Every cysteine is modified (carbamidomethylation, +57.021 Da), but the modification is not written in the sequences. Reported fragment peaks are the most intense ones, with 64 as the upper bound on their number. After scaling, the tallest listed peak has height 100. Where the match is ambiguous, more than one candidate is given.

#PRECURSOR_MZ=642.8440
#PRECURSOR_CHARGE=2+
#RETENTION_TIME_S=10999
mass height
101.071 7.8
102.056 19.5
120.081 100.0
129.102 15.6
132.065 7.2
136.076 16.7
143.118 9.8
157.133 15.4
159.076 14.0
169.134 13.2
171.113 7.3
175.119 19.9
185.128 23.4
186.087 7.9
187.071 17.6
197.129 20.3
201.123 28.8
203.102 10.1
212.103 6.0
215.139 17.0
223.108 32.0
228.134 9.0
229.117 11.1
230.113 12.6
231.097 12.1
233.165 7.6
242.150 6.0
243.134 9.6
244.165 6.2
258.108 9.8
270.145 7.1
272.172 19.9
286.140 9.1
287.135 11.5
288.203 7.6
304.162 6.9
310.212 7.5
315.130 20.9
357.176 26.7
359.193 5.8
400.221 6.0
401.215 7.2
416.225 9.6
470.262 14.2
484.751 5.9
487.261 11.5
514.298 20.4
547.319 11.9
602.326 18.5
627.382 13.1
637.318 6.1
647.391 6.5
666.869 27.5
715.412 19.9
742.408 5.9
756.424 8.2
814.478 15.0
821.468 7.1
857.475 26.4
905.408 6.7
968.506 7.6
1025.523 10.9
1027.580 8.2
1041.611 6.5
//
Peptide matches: {"[Acetyl]-GSAGITELLEPR": "85%"}
Modified residues: acetylation on the N-terminus | Backbone bonds with an ion: 10 of 11 | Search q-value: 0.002 | Neutral mass: 1283.673 Da
Fragment matches:
y1+	175.12
y2+	272.17
y3+	401.22
y4+	514.30
y5+	627.38
y6+	756.42
y7+	857.48
y9+	1027.58
b2+	187.07
b3+	258.11
b4+	315.13
a2+	159.08
a3+	230.11
a4+	287.14
int. AGI	242.15
imm E	102.06

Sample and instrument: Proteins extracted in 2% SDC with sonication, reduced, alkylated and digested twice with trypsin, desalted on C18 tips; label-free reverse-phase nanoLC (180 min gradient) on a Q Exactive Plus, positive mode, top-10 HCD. Conditions of this sample: organism: Synechococcus; treatment: cyanophage infection. Proteins were proteolysed with trypsin. Fragmentation was done with HCD.